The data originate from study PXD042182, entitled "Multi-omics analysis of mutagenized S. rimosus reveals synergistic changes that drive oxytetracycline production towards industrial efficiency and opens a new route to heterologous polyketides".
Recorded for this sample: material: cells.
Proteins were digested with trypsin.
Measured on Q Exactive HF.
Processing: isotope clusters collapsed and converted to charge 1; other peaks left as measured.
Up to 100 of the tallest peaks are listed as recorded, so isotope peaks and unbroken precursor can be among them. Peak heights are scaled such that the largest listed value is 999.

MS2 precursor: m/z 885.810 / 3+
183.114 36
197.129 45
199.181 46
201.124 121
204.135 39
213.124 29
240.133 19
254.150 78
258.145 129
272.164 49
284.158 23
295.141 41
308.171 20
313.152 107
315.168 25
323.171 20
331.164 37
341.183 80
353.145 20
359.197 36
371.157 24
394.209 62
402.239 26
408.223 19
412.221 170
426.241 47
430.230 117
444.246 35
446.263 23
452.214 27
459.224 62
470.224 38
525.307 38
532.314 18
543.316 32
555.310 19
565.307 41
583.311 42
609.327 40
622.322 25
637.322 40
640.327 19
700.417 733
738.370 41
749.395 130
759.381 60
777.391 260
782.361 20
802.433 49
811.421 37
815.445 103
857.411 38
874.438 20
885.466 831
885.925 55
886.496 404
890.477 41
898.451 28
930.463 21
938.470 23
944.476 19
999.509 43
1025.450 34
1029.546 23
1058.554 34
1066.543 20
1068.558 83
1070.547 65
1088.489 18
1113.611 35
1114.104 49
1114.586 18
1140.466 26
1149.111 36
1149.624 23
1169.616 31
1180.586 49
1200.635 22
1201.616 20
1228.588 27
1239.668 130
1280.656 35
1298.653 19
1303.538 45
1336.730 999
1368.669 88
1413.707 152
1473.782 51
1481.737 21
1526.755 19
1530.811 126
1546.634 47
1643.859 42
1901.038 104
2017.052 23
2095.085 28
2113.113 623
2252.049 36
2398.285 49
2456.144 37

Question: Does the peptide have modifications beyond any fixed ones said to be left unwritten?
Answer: No, there is none to report.

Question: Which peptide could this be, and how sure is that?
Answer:
#1 SAVTALPDGTVIGHPPLVDDPALFPR (prob. 99%)

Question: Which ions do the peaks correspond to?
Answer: [(1336.730, "y12"), (700.417, "y6"), (2113.113, "y20"), (412.221, "b5-H2O"), (1239.668, "y11"), (258.145, "b3"), (1530.811, "y14"), (201.124, "internal-VT"), (430.230, "b5"), (1901.038, "y18"), (815.445, "y7"), (341.183, "b4-H2O"), (1473.782, "y13"), (1114.104, "y21++ isotope"), (2398.285, "y23"), (583.311, "internal-PDGTVI"), (637.322, "internal-PPLVDD"), (525.307, "b6-H2O"), (470.224, "internal-PDGTV"), (183.114, "internal-VT-H2O"), (359.197, "b4"), (1149.111, "y22++"), (1113.611, "y21++"), (543.316, "b6"), (2095.085, "y20-H2O"), (402.239, "a5"), (371.157, "internal-PDGT"), (1029.546, "y9"), (930.463, "y8"), (308.171, "internal-IGH"), (240.133, "b3-H2O"), (408.223, "y7++")]

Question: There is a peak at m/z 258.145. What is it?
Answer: m/z 258.145 is identified as b3, representing the first 3 residues (SAV), charge 1+.

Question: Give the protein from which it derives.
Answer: N(G),N(G)-dimethylarginine dimethylaminohydrolase (SRIMR7_32700, A0ABY3ZEQ8), residues 166 to 191.

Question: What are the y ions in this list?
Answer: y6, y7, y8, y9, y11, y12, y13, y14, y18, y20, y21, y22 and y23.